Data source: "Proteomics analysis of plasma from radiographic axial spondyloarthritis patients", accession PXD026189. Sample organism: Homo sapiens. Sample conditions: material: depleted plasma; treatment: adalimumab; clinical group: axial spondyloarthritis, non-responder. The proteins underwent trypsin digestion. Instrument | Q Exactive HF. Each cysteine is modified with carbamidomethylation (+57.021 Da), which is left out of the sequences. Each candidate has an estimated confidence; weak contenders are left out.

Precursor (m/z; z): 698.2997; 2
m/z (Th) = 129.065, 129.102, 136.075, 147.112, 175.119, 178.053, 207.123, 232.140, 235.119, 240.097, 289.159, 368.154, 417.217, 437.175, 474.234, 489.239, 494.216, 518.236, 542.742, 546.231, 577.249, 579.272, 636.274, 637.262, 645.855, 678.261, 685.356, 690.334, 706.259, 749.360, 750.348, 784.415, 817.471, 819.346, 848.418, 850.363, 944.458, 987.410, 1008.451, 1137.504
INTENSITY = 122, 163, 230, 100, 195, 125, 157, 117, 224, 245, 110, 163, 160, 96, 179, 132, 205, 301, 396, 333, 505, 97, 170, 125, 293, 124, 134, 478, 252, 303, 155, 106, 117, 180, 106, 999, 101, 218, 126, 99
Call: EQ[-17.0265]APHCICANGR (weak, 60%); else other (weak, 40%)
Assignments: 850.363 = y7, 577.249 = y5, 690.334 = y6, 542.742 = y9^2, 546.231 = b5, 518.236 = a5, 706.259 = b6, 235.119 = internal PH, 987.410 = y8, 494.216 = y8^2, 175.119 = y1, 819.346 = b7, 417.217 = y4, 207.123 = internal PH-28, 678.261 = a6, 232.140 = y2